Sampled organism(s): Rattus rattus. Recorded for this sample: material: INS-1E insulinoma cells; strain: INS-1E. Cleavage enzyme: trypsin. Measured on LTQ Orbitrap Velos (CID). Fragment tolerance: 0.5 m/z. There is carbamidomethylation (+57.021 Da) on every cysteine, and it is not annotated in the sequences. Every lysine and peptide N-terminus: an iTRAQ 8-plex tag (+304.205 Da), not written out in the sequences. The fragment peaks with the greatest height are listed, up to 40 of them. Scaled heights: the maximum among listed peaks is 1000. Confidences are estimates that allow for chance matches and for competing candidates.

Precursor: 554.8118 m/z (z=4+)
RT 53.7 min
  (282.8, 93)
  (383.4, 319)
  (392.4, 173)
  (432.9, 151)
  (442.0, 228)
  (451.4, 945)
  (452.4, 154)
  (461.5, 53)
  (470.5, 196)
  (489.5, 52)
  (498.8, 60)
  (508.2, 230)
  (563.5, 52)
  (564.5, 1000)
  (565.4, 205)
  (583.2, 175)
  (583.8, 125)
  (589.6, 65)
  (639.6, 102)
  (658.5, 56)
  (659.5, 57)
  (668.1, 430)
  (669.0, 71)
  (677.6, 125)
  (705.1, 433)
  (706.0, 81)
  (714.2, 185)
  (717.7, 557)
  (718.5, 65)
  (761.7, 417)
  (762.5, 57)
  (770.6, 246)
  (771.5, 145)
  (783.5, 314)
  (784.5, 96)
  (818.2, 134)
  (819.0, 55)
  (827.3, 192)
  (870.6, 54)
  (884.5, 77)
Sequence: TM[+15.9949]TEVGGSVEDLILK
Confidence: fairly high
Theoretical neutral mass: 2215.2231 Da
Explained intensity: 79%
Cleavages seen: 8 of 14
Measured neutral mass: 2215.218 Da
Residues whose order the peaks leave open: T1-E4, S8-D11
Fragment annotation: 564.5 -> y2+, 451.4 -> y1+, 717.7 -> y11++, 705.1 -> b11-H2O++, 668.1 -> y10++, 761.7 -> b12-H2O++, 783.5 -> b4+, 770.6 -> b12++, 442.0 -> b5++, 565.4 -> y2+ isotope, 470.5 -> b6++, 827.3 -> b13++, 714.2 -> b11++, 583.2 -> b9-H2O++, 392.4 -> b4++, 452.4 -> y1+ isotope, 818.2 -> b13-H2O++, 677.6 -> y3+, 639.6 -> y9++, 784.5 -> b4+ isotope, 282.8 -> y2++, 498.8 -> b7++